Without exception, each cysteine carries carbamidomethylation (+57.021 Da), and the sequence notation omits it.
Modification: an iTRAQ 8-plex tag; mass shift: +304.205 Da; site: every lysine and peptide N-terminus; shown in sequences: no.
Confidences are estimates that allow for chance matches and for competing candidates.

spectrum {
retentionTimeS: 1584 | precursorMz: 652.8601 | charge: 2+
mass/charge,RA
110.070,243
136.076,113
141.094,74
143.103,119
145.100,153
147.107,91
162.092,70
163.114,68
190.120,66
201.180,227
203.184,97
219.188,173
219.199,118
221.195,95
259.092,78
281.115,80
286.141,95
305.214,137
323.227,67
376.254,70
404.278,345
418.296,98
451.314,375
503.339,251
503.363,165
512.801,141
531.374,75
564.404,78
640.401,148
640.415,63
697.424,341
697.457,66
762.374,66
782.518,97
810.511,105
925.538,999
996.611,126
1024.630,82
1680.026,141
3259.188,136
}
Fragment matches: imm H = 110.070; y2 = 281.115; GID internal = 286.141; tag ion = 305.214; b1 = 404.278; b7²⁺ = 512.801; b3 = 640.415; b4 = 697.424; a5 = 782.518; b5 = 810.511; b6 = 925.538; a7 = 996.611; b7 = 1024.630
Putative IDs:
1. VVHGIDVFD 99%
Modifications: only the fixed ones
Elemental formula: C53[13C]7H93N14[15N]O17
Monoisotopic mass: 1303.7079 Da
Error: -1.7 ppm
Share of listed intensity explained: 47%
Bond coverage: 6 of 8
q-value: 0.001
Measured neutral mass: 1303.706 Da
Residues the ladder does not order: V2-H3, F8-D9

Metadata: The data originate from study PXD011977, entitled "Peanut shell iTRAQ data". The specimen is from Arachis hypogaea. Sample details: run type: fraction series; material: shell; extract: high-pH reversed-phase peptide fraction; itraq channels: mixed treatment conditions. Proteolysis was carried out with trypsin. Analysis was carried out on TripleTOF 5600.